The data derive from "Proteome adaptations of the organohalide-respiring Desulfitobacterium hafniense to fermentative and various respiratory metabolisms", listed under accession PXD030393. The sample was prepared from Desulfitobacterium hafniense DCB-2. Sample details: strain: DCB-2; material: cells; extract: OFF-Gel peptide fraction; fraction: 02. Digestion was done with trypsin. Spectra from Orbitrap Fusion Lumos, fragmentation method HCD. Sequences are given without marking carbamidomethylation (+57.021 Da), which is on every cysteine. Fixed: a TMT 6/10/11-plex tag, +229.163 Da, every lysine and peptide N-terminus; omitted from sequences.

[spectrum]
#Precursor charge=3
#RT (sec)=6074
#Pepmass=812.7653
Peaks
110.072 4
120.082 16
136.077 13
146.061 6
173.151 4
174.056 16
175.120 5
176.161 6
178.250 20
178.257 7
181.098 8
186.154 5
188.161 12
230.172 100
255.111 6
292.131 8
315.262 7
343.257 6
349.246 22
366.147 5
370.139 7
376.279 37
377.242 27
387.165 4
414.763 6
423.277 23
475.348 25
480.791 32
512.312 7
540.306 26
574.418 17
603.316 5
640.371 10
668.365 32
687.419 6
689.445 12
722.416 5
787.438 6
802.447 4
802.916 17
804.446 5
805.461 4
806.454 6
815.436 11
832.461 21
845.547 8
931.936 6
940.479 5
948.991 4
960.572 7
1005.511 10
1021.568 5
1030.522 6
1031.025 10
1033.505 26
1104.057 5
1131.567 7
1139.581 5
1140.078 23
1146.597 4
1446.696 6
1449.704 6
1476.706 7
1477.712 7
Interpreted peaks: y1 +K 376.279 | y2 +V 475.348 | y3 +V 574.418 | y4 +D 689.445 | y5 +R 845.547 | y5++ 423.277 | y6 +D 960.572 | y6++ 480.791 | y13++ 948.991 | y14++ +Y 1030.522 | b1 +F 377.242 | b2 +Y 540.306 | b3 +Q 668.365 | b4 +F 815.436 | b5 +W(+31.99) 1033.505 | b6 +I 1146.597 | b9 +NTD 1476.706 | b12++ +DRD 931.936 | y5-NH3++ 414.763 | y11-NH3++ 802.916 | y13-NH3++ 940.479 | a1 349.246 | a2 512.312 | a3 640.371 | a4 787.438 | a5 1005.511 | int. YQ 292.131 | int. FW(+31.99) 366.147 | int. DDR 387.165 | Imm-F 120.082 | Imm-Y 136.077 | intact tag 230.172 | y14++ isotope 1031.025 | b9 isotope 1477.712
Best hit: FYQFW(+31.99)INTDDRDVVK, 0.90
PTMs: dioxidation on W5
Error: +8.8 ppm
Intensity explained: 70%
Backbone bonds with an ion: 12 of 14
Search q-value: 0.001
Organism: Desulfitobacterium hafniense
Measured neutral mass: 2435.274 Da
Residues the ladder does not order: N7-D9